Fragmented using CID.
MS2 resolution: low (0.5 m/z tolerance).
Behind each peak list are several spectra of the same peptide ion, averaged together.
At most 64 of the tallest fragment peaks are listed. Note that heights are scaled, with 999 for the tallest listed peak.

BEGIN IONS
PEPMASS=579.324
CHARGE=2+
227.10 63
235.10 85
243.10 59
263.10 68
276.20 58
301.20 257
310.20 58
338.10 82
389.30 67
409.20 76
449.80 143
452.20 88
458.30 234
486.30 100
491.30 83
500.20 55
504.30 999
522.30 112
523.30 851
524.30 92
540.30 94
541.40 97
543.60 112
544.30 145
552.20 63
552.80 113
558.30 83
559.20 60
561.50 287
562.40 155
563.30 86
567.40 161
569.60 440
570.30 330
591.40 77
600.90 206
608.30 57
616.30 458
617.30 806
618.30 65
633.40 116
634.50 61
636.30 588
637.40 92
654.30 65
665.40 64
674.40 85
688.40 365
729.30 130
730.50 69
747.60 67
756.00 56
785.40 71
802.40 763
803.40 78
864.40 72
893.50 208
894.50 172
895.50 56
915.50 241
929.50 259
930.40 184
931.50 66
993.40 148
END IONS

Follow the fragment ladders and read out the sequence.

The neutral mass is 1156.633 Da for the 2+ precursor at m/z 579.324.

Stepping through the y ions from the C-terminus, beginning from water plus a proton (19.018):
y2 276.20: +257.18 = a gap that fits A + W, or E + K/Q, or R + T (order open)
y3 389.30: +113.10 = L/I
y4 504.30: +115.00 = D
y5 617.30: +113.00 = L/I
y6 688.40: +71.10 = A
y7 802.40: +114.00 = N
y8 915.50: +113.10 = L/I
What is left from the last y ion to MH+: 242.14 = a gap that fits E + L/I, or K/Q + N (order open)

b ions: N-terminus first, starting mass one proton (1.007):
b2 243.10: +242.09 = a gap that fits E + L/I, or K/Q + N (order open)
b? 541.40: +298.30 = an unassigned stretch
b? 654.30: +112.90 = L/I

Partial sequence: [242.09 Da]LNALDL[257.18 Da]. L is written for L/I.

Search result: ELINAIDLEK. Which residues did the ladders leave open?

Gap 242.09 -> EL (242.127)
Gap 257.18 -> EK (257.138)
Total: 1156.634 Da calculated, 1156.633 Da from the precursor.

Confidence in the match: 99%
Interpreted peaks: 276.20 y2 | 389.30 y3 | 504.30 y4 | 617.30 y5 | 688.40 y6 | 802.40 y7 | 915.50 y8 | 458.30 y8++ | 243.10 b2 | 541.40 b5 | 654.30 b6 | 486.30 y4-H2O | 785.40 y7-NH3 | 338.10 b3-H2O | 452.20 b4-H2O | 523.30 b5-H2O | 636.30 b6-H2O | 864.40 b8-H2O | 570.30 parent-H2O++ | 618.30 y5 13C | 637.40 b6-H2O 13C | 803.40 y7 13C